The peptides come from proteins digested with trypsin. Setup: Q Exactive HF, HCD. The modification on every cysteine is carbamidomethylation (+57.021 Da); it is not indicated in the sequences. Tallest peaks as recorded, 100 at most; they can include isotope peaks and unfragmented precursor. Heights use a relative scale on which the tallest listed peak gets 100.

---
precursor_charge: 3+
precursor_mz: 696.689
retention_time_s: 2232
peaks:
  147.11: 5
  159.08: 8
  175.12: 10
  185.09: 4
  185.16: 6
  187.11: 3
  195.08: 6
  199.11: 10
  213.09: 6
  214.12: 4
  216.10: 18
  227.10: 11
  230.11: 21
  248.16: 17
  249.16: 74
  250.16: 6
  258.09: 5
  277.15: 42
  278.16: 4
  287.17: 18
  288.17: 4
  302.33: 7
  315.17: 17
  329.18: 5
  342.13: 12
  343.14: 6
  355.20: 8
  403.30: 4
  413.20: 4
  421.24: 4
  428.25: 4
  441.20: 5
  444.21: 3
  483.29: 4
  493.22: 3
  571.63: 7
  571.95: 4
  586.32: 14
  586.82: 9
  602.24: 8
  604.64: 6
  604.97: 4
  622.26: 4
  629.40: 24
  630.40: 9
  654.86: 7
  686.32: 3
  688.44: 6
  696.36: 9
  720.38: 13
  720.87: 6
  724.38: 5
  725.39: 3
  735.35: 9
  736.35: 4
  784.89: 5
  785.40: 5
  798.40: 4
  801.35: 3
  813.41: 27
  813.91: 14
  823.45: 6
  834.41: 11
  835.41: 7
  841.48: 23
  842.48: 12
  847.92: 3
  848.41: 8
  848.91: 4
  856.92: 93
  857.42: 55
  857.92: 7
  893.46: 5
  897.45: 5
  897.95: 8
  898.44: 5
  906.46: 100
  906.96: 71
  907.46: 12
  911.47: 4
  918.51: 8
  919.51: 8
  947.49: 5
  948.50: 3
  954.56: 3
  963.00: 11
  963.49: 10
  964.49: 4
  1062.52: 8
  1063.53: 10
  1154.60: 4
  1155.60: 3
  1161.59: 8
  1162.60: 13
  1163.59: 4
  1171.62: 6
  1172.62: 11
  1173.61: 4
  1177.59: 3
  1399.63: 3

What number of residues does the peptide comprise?
18 amino acid residues.

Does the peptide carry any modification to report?
No, none.

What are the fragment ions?
175.12 is y1 +R, 688.44 is y6, 586.32 is y10 2+, 654.86 is y11 2+ +H, 720.38 is y12 2+ +M, 784.89 is y13 2+ +E, 813.41 is y14 2+ +G, 856.92 is y15 2+ +S, 906.46 is y16 2+ +V, 604.64 is y16 3+, 963.00 is y17 2+ +L, 277.15 is b2 +YL, 1154.60 is y10-NH3, 847.92 is y15-H2O 2+, 848.41 is y15-NH3 2+, 897.45 is y16-H2O 2+, 897.95 is y16-NH3 2+, 249.16 is a2, 185.09 is internal PD-CO, 187.11 is internal VS, 213.09 is internal PD, 250.16 is a2 13C, 278.16 is b2 13C, 586.82 is y10 2+ 13C, 604.97 is y16 3+ 13C, 720.87 is y12 2+ 13C, 785.40 is y13 2+ 13C, 813.91 is y14 2+ 13C, 848.91 is y15-NH3 2+ 13C, 857.42 is y15 2+ 13C, 857.92 is y15 2+ 13C2, 898.44 is y16-NH3 2+ 13C, 906.96 is y16 2+ 13C, 907.46 is y16 2+ 13C2, 1155.60 is y10-NH3 13C

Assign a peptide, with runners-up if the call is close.
  YLVSGEMHPDRDLTSIVR: 0.99